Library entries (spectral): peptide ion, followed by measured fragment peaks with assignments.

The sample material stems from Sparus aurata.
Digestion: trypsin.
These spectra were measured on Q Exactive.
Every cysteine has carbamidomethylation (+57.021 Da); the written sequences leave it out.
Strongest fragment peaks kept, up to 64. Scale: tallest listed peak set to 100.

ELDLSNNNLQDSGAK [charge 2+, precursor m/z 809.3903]
129.065 ... 15 <GA internal> / 129.102 ... 43 <y1-H2O> / 130.085 ... 17 <y1-NH3> / 136.075 ... 33 /
143.081 ... 13 / 147.112 ... 34 <y1> / 171.112 ... 14 / 171.148 ... 12 /
173.127 ... 9 / 175.118 ... 35 / 197.127 ... 34 / 199.143 ... 9 /
201.122 ... 48 <y2-NH3> / 211.143 ... 9 / 215.138 ... 78 <a2> / 218.148 ... 15 <y2> /
225.122 ... 45 <b2-H2O> / 229.118 ... 19 <LD internal> / 237.122 ... 10 / 243.133 ... 17 <b2> /
244.164 ... 13 / 260.087 ... 34 <DSG internal> / 275.170 ... 16 <y3> / 282.887 ... 9 /
284.196 ... 21 / 298.139 ... 9 <DLS-H2O internal> / 316.149 ... 10 <DLS internal> / 340.148 ... 71 <b3-H2O> /
345.175 ... 10 <y4-NH3> / 358.159 ... 43 <b3> / 362.201 ... 56 <y4> / 442.002 ... 9 /
453.233 ... 9 <b4-H2O> / 477.228 ... 46 <y5> / 497.280 ... 32 / 540.264 ... 11 <b5-H2O> /
568.317 ... 12 / 587.276 ... 9 <y6-H2O> / 588.261 ... 15 <y6-NH3> / 605.286 ... 39 <y6> /
612.343 ... 20 / 711.410 ... 11 / 717.357 ... 12 / 718.367 ... 35 <y7> /
785.817 ... 9 / 832.414 ... 27 <y8> / 880.426 ... 11 / 881.426 ... 15 /
938.418 ... 9 / 946.457 ... 30 <y9> / 955.490 ... 10 / 1012.505 ... 9 /
1043.471 ... 9 <y10-NH3> / 1060.495 ... 50 <y10> / 1072.477 ... 12 / 1099.530 ... 14 /
1124.549 ... 9 / 1130.497 ... 22 <y11-NH3> / 1147.529 ... 100 <y11> / 1157.579 ... 11 /
1235.546 ... 8 / 1244.613 ... 26 / 1260.613 ... 22 <y12> / 1375.634 ... 18 <y13>
Confidence: firm, 99%

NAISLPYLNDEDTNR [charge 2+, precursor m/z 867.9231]
120.081 ... 30 / 129.102 ... 66 / 130.086 ... 28 / 136.075 ... 31 <Y immonium> /
146.063 ... 17 / 147.112 ... 47 / 158.092 ... 26 <a2> / 169.132 ... 12 /
174.058 ... 41 / 175.118 ... 27 <y1> / 183.112 ... 12 / 186.086 ... 44 <b2> /
200.102 ... 16 / 201.122 ... 21 / 215.138 ... 11 / 217.081 ... 11 /
229.117 ... 13 / 230.112 ... 13 / 234.144 ... 55 / 240.133 ... 12 /
243.097 ... 25 / 246.126 ... 34 / 254.148 ... 12 / 260.196 ... 15 /
274.121 ... 16 / 283.139 ... 15 / 296.149 ... 12 / 297.154 ... 12 /
299.170 ... 38 <b3> / 303.099 ... 51 / 324.144 ... 11 / 341.217 ... 12 /
356.179 ... 45 / 368.191 ... 44 <b4-H2O> / 381.211 ... 12 / 386.201 ... 17 <b4> /
390.207 ... 18 <y3> / 414.270 ... 23 / 455.249 ... 13 / 495.254 ... 12 /
537.232 ... 16 / 561.316 ... 19 / 610.256 ... 14 <y10-NH3²⁺> / 634.277 ... 12 <y5> /
666.274 ... 13 / 796.381 ... 11 / 797.312 ... 12 / 863.347 ... 12 <y7> /
934.373 ... 11 / 1049.397 ... 21 / 1076.552 ... 32 / 1139.491 ... 12 <y9> /
1152.538 ... 14 / 1153.544 ... 15 / 1189.635 ... 26 / 1219.508 ... 23 <y10-NH3> /
1236.544 ... 100 <y10> / 1280.598 ... 13 / 1281.604 ... 14 / 1294.590 ... 15 /
1334.529 ... 25 / 1350.647 ... 14 / 1414.731 ... 25 / 1436.659 ... 24 <y12>
Confidence: good, 90%

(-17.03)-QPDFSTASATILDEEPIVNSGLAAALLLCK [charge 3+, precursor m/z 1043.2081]
215.137 ... 18 / 217.080 ... 14 / 218.148 ... 20 / 229.116 ... 13 /
235.106 ... 42 / 242.111 ... 12 / 245.076 ... 44 / 263.100 ... 15 /
282.889 ... 13 / 286.137 ... 18 / 307.141 ... 24 <y2> / 310.210 ... 12 <PIV internal> /
324.116 ... 30 <b3> / 327.201 ... 10 <IVN internal> / 332.121 ... 13 / 350.132 ... 56 /
358.159 ... 21 <LDE internal> / 371.227 ... 11 / 399.219 ... 11 / 420.225 ... 26 <y3> /
430.299 ... 12 / 442.033 ... 14 / 443.188 ... 55 <a4> / 451.176 ... 14 <DFST internal> /
461.164 ... 19 / 471.184 ... 65 <b4> / 479.174 ... 45 / 507.208 ... 11 /
533.308 ... 26 <y4> / 540.207 ... 13 <b5-H2O> / 545.327 ... 19 / 558.216 ... 23 <b5> /
564.263 ... 17 / 574.246 ... 11 / 592.257 ... 25 / 623.241 ... 13 /
641.253 ... 22 <b6-H2O> / 646.394 ... 12 <y5> / 712.285 ... 45 <b7-H2O> / 717.429 ... 12 <y6> /
764.304 ... 29 / 770.446 ... 13 <y15²⁺> / 770.945 ... 15 <y15²⁺ 13C> / 785.828 ... 20 /
788.464 ... 22 <y7> / 823.411 ... 33 / 859.375 ... 23 / 859.500 ... 17 <y8> /
877.388 ... 23 / 1009.513 ... 33 / 1029.605 ... 12 <y10> / 1096.544 ... 100 /
1116.632 ... 18 <y11> / 1209.630 ... 89 / 1230.684 ... 37 <y12> / 1322.712 ... 27 /
1329.742 ... 14 <y13> / 1330.749 ... 17 <y13 13C> / 1331.614 ... 10 / 1437.727 ... 18 /
1494.761 ... 85 / 1539.880 ... 42 <y15> / 1607.837 ... 27 / 1768.049 ... 14
Confidence: good, 90%